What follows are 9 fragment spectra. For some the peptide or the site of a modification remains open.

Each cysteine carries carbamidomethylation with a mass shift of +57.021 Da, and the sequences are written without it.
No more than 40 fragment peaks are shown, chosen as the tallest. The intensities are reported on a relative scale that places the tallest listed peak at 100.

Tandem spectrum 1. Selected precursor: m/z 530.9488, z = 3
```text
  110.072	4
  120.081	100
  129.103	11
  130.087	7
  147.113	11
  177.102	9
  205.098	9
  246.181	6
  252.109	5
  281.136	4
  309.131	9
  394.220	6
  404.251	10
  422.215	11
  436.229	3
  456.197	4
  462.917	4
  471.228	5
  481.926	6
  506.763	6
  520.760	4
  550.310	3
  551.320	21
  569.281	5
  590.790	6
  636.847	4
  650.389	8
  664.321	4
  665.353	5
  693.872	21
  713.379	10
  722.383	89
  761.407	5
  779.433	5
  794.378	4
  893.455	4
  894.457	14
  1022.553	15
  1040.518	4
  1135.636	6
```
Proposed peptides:
1) FGGGHIKDEVFGTVK (very high)
Fragment assignments:
147.113 y1
246.181 y2
404.251 y4
551.320 y5
650.389 y6
779.433 y7
894.457 y8
1022.553 y9
1135.636 y10
636.847 y11²⁺
693.872 y13²⁺
462.917 y13³⁺
722.383 y14²⁺
481.926 y14³⁺
205.098 b2
456.197 b5
569.281 b6
471.228 b9²⁺
1040.518 b10
520.760 b10²⁺
129.103 y1-H2O
130.087 y1-NH3
713.379 y14-H2O²⁺
664.321 b13-H2O²⁺
177.102 a2
252.109 internal GGH
309.131 internal GGGH
110.072 immonium H
120.081 immonium F

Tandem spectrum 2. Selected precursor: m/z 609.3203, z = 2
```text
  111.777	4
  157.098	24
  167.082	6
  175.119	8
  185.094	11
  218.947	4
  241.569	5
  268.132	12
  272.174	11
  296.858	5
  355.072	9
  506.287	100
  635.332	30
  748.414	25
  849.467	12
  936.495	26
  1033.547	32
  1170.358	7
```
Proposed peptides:
1) PSPSTLEPHPR (very high)
Fragment assignments:
175.119 y1
272.174 y2
506.287 y4
635.332 y5
748.414 y6
849.467 y7
936.495 y8
1033.547 y9
185.094 b2
167.082 b2-H2O
157.098 a2

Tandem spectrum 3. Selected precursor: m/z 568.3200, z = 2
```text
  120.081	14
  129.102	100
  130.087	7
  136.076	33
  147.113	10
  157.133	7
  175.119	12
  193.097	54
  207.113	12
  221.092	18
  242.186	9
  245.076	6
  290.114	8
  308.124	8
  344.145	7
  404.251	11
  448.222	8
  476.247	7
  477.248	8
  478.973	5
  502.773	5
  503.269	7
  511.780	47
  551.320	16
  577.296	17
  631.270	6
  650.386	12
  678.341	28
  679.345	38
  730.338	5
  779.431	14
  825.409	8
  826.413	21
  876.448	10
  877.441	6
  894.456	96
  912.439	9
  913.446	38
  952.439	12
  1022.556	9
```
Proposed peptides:
1) IKDEVFGTVK (very high)
Fragment assignments:
147.113 y1
404.251 y4
551.320 y5
650.386 y6
779.431 y7
894.456 y8
1022.556 y9
511.780 y9²⁺
242.186 b2
129.102 y1-H2O
130.087 y1-NH3
876.448 y8-H2O
502.773 y9-H2O²⁺
503.269 y9-NH3²⁺
344.145 internal DEV
120.081 immonium F

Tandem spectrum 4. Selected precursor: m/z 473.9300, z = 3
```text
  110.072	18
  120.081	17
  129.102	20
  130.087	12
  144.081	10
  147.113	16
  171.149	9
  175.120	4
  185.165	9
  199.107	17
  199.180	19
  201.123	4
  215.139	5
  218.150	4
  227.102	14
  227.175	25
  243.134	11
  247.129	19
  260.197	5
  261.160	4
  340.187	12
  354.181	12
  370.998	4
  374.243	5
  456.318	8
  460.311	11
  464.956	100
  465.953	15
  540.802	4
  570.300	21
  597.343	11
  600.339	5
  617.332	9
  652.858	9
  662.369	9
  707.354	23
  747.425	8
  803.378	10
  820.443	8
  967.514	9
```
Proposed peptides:
1) PELLFIHGGHTAK (very high)
Fragment assignments:
147.113 y1
218.150 y2
570.300 y6
707.354 y7
354.181 y7²⁺
820.443 y8
967.514 y9
540.802 y10²⁺
597.343 y11²⁺
227.102 b2
340.187 b3
600.339 b5
129.102 y1-H2O
130.087 y1-NH3
201.123 y2-NH3
652.858 y12-H2O²⁺
199.107 a2
199.180 internal LL-CO
215.139 internal EL-CO
227.175 internal LL
243.134 internal EL
261.160 internal LF
374.243 internal LLF
110.072 immonium H
120.081 immonium F

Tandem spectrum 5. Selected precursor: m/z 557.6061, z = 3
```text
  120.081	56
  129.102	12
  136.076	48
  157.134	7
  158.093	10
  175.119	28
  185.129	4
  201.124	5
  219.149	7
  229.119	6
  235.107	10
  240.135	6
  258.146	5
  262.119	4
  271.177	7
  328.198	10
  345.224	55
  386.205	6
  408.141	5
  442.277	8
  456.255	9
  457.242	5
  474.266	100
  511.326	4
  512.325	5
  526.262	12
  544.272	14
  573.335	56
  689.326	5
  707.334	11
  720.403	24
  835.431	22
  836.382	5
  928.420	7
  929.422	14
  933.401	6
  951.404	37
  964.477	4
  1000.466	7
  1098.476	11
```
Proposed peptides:
1) KEQGTYEDFVEGLR (very high)
Fragment assignments:
175.119 y1
345.224 y3
474.266 y4
573.335 y5
720.403 y6
835.431 y7
964.477 y8
258.146 b2
386.205 b3
544.272 b5
707.334 b6
836.382 b7
951.404 b8
1098.476 b9
158.093 y1-NH3
271.177 y2-NH3
328.198 y3-NH3
456.255 y4-H2O
457.242 y4-NH3
240.135 b2-H2O
526.262 b5-H2O
689.326 b6-H2O
933.401 b8-H2O
201.124 internal VE-CO
229.119 internal VE
408.141 internal YED
120.081 immonium F
136.076 immonium Y

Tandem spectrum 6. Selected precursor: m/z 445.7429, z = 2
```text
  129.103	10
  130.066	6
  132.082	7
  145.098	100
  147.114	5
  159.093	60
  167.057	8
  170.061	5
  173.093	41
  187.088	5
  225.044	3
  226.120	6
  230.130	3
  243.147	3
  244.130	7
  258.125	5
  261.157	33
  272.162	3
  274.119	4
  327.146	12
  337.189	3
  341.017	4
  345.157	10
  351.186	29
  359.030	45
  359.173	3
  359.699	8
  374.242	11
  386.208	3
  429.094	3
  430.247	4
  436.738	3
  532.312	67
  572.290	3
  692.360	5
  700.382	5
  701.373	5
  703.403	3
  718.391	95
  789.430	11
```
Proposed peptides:
1) TAWSAINK (very high)
Fragment assignments:
147.114 y1
261.157 y2
374.242 y3
532.312 y5
718.391 y6
359.699 y6²⁺
789.430 y7
173.093 b2
359.173 b3
129.103 y1-H2O
243.147 y2-H2O
244.130 y2-NH3
700.382 y6-H2O
351.186 y6-NH3²⁺
145.098 a2
436.738 parent-H2O²⁺
230.130 internal AW-CO
258.125 internal AW
272.162 internal SAI
274.119 internal WS
327.146 internal AWS-H2O
345.157 internal AWS
386.208 internal SAIN
159.093 immonium W

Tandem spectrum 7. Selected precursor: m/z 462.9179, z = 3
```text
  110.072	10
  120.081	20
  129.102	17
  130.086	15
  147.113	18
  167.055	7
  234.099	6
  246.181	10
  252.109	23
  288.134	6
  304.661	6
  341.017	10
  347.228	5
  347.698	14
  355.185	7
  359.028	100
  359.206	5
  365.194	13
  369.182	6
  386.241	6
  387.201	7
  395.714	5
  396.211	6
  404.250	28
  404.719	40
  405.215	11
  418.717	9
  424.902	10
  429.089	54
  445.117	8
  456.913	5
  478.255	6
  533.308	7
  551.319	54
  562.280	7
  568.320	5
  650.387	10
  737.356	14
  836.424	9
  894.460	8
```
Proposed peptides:
1) GGHIKDEVFGTVK (very high)
Fragment assignments:
147.113 y1
246.181 y2
347.228 y3
404.250 y4
551.319 y5
650.387 y6
894.460 y8
568.320 y10²⁺
424.902 y11³⁺
252.109 b3
365.194 b4
304.661 b6²⁺
737.356 b7
369.182 b7²⁺
836.424 b8
418.717 b8²⁺
129.102 y1-H2O
130.086 y1-NH3
386.241 y4-H2O
533.308 y5-H2O
234.099 b3-H2O
562.280 b11-H2O²⁺
456.913 parent-H2O³⁺
405.215 internal VFGT
110.072 immonium H
120.081 immonium F

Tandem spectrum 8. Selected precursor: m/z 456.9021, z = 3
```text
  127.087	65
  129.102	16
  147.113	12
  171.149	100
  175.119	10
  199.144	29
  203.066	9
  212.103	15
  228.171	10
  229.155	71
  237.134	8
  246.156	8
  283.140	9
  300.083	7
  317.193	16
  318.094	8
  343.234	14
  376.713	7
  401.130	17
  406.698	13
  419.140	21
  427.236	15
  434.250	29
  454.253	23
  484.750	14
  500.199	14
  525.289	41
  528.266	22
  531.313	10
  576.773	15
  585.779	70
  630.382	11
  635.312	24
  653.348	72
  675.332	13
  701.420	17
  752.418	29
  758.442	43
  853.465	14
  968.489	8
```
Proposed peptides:
1) VVDSDTVQAHAAR (very high)
Fragment assignments:
175.119 y1
246.156 y2
317.193 y3
454.253 y4
525.289 y5
653.348 y6
752.418 y7
376.713 y7²⁺
853.465 y8
427.236 y8²⁺
968.489 y9
484.750 y9²⁺
528.266 y10²⁺
585.779 y11²⁺
635.312 y12²⁺
199.144 b2
576.773 y11-H2O²⁺
171.149 a2
203.066 internal DS
300.083 internal DSD-H2O
318.094 internal DSD
419.140 internal DSDT

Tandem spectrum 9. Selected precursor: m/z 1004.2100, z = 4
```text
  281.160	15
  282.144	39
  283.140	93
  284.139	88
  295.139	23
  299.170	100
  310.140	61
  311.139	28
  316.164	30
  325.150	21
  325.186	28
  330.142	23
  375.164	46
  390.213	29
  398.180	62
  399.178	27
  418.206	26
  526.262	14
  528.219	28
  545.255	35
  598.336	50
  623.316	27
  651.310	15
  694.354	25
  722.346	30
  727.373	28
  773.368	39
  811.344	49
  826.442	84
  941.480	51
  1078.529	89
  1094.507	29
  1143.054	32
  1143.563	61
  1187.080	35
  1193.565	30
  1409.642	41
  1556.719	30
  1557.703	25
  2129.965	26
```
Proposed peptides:
1) NAIQTYVPWNFHEPWPGQYQFSEDHDVEYFLR picked at isotope +1 (moderate)
2) NAIQTYVPWN(deam)FHEPWPGQYQFSEDHDVEYFLR (very low)
3) NAIQ(deam)TYVPWNFHEPWPGQYQFSEDHDVEYFLR (very low)
Fragment assignments, taking the likeliest candidate:
598.336 y4
727.373 y5
826.442 y6
941.480 y7
1078.529 y8
1193.565 y9
1409.642 y11
1556.719 y12
2129.965 y17
299.170 b3
281.160 b3-H2O
282.144 b3-NH3
773.368 b7-NH3
283.140 internal PGQ
398.180 internal PWN
399.178 internal NFH
528.219 internal NFHE
545.255 internal PWNF

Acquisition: Sample source (organism): Homo sapiens. The spectra were recorded with HCD fragmentation.